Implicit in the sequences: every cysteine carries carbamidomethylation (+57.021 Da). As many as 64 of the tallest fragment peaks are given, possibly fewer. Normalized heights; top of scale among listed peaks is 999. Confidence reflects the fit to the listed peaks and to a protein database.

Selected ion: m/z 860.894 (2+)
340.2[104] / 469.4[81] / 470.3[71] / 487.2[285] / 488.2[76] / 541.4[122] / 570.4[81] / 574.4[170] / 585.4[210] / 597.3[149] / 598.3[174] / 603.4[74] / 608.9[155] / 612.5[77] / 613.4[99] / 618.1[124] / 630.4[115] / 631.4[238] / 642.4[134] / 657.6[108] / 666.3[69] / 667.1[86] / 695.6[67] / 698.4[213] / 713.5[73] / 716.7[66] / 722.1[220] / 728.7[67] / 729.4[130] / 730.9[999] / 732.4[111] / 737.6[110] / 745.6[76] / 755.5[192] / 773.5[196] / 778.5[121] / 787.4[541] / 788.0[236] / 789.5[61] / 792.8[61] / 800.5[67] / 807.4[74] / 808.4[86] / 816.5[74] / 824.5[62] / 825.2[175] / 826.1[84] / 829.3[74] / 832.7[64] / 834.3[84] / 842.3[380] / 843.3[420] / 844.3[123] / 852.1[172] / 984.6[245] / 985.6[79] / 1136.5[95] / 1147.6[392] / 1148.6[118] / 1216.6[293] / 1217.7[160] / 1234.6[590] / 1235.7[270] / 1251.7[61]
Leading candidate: RAIEDHFDYSPELE (confidence 99%)
Modified residues: none; Explained intensity: 48%; Bond coverage: 7 of 13; Precursor neutral mass: 1719.773 Da; Specificity: one end was not made by the enzyme; Residues the ladder does not order: R1-E4, H6-D8, P11-E12
Fragment assignments: {"487.2": "y4", "574.4": "y5", "737.6": "y6", "1136.5": "y9", "1251.7": "y10", "585.4": "b5", "984.6": "b8", "1147.6": "b9", "1234.6": "b10", "730.9": "b12^2+", "787.4": "b13^2+", "469.4": "y4-H2O", "834.3": "y7-H2O", "1216.6": "b10-H2O", "852.1": "p-H2O^2+", "488.2": "y4 M+1", "985.6": "b8 M+1", "1148.6": "b9 M+1", "1217.7": "b10-H2O M+1", "1235.7": "b10 M+1"}

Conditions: This sample is of Bacillus subtilis subsp. subtilis str. 168 origin. Recorded for this sample: strain: 168 trp+; material: cells (intracellular proteins); extract: Lys-C digest; method: LTQ Orbitrap Elite, CID. Fragmented using CID. Fragment m/z values are accurate only to about 0.5.